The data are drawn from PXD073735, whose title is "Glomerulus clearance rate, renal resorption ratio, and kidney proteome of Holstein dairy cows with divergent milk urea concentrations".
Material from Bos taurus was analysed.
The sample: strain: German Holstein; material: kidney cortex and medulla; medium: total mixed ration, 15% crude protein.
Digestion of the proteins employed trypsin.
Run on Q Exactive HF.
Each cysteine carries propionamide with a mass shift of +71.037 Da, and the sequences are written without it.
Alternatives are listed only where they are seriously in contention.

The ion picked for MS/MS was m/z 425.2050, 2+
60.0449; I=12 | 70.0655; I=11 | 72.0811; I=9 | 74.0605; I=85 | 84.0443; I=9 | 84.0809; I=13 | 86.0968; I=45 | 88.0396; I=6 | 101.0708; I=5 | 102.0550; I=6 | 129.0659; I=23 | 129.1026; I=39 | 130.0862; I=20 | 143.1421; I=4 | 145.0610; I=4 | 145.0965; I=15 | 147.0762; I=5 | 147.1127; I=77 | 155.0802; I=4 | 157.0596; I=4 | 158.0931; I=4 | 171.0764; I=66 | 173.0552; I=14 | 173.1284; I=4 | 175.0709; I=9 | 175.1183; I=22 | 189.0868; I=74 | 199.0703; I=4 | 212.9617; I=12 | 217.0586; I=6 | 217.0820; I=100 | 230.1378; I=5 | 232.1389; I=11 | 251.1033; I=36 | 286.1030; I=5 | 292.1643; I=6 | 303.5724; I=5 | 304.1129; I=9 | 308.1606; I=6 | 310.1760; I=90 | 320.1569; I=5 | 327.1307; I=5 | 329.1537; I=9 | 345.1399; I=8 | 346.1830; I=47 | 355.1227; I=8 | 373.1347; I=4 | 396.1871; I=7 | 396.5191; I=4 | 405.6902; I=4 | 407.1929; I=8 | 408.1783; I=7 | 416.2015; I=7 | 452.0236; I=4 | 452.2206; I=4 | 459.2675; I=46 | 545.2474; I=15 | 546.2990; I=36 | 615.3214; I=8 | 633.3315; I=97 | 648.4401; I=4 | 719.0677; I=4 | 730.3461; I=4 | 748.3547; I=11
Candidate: TDSSINGR
Certainty: confident
Next best: -
Elemental formula: C32H56N12O15; Mass error: -4.0 ppm; Matched intensity: 54%; Species: Bos taurus; Measured neutral mass: 848.395 Da; Residues whose order the peaks leave open: none
Peak labels:
60.0449; I=12 = imm S | 70.0655; I=11 = unassigned | 72.0811; I=9 = unassigned | 74.0605; I=85 = a1 | 84.0443; I=9 = unassigned | 84.0809; I=13 = unassigned | 86.0968; I=45 = imm L/I | 88.0396; I=6 = imm D | 101.0708; I=5 = unassigned | 102.0550; I=6 = unassigned | 129.0659; I=23 = unassigned | 129.1026; I=39 = unassigned | 130.0862; I=20 = unassigned | 143.1421; I=4 = unassigned | 145.0610; I=4 = unassigned | 145.0965; I=15 = unassigned | 147.0762; I=5 = internal-SS-CO | 147.1127; I=77 = unassigned | 155.0802; I=4 = unassigned | 157.0596; I=4 = internal-SS-H2O | 158.0931; I=4 = y1-NH3 | 171.0764; I=66 = unassigned | 173.0552; I=14 = unassigned | 173.1284; I=4 = unassigned | 175.0709; I=9 = internal-SS | 175.1183; I=22 = y1 | 189.0868; I=74 = a2 | 199.0703; I=4 = b2-H2O | 212.9617; I=12 = unassigned | 217.0586; I=6 = unassigned | 217.0820; I=100 = b2 | 230.1378; I=5 = y4(2+) | 232.1389; I=11 = y2 | 251.1033; I=36 = unassigned | 286.1030; I=5 = b3-H2O | 292.1643; I=6 = unassigned | 303.5724; I=5 = unassigned | 304.1129; I=9 = b3 | 308.1606; I=6 = y6-H2O(2+) | 310.1760; I=90 = unassigned | 320.1569; I=5 = unassigned | 327.1307; I=5 = unassigned | 329.1537; I=9 = y3-NH3 | 345.1399; I=8 = unassigned | 346.1830; I=47 = y3 | 355.1227; I=8 = unassigned | 373.1347; I=4 = b4-H2O | 396.1871; I=7 = unassigned | 396.5191; I=4 = unassigned | 405.6902; I=4 = unassigned | 407.1929; I=8 = unassigned | 408.1783; I=7 = unassigned | 416.2015; I=7 = prec-H2O(2+) | 452.0236; I=4 = unassigned | 452.2206; I=4 = unassigned | 459.2675; I=46 = y4 | 545.2474; I=15 = unassigned | 546.2990; I=36 = y5 | 615.3214; I=8 = y6-H2O | 633.3315; I=97 = y6 | 648.4401; I=4 = unassigned | 719.0677; I=4 = unassigned | 730.3461; I=4 = y7-H2O | 748.3547; I=11 = y7